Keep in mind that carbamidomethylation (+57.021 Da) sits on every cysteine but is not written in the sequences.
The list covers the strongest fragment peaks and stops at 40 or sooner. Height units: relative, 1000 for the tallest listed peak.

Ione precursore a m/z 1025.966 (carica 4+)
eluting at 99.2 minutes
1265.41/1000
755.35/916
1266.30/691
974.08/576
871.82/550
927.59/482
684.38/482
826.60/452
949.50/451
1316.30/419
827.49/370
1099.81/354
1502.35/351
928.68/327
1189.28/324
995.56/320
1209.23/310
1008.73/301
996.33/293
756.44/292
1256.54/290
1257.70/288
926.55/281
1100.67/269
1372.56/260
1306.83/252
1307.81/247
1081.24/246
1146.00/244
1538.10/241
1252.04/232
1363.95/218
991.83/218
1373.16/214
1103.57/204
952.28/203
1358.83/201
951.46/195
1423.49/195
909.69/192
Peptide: IGETHEGASQMDWMEQEQDRGITITSAATTAAWEGHR
Chance of being right: 0.90
Next best: none found
Mods: none; Cleavages seen: 9 of 36; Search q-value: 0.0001; Precursor neutral mass: 4099.835 Da
Labelled peaks:
mz,ion
1265.41,b22++
755.35,y6+
927.59,y8+
684.38,y5+
826.60,y7+
1099.81,y10+
928.68,y8+ isotope
756.44,y6+ isotope
1256.54,b12+
1100.67,y10+ isotope
1372.56,b24++
1306.83,b23-H2O++
1146.00,y31+++
1358.83,y13+
1423.49,y25++

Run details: The sample under study is from Staphylococcus aureus subsp. aureus str. Newman. Conditions of this sample: strain: Newman; material: cells; medium: chemically defined medium without methionine; treatment: methionine addition after methionine deprivation; dose: 10 mM methionine; time: 240 min after methionine addition; method: Orbitrap Elite, label-free. enzyme=trypsin. These are CID spectra. Fragment m/z values are accurate only to about 0.5.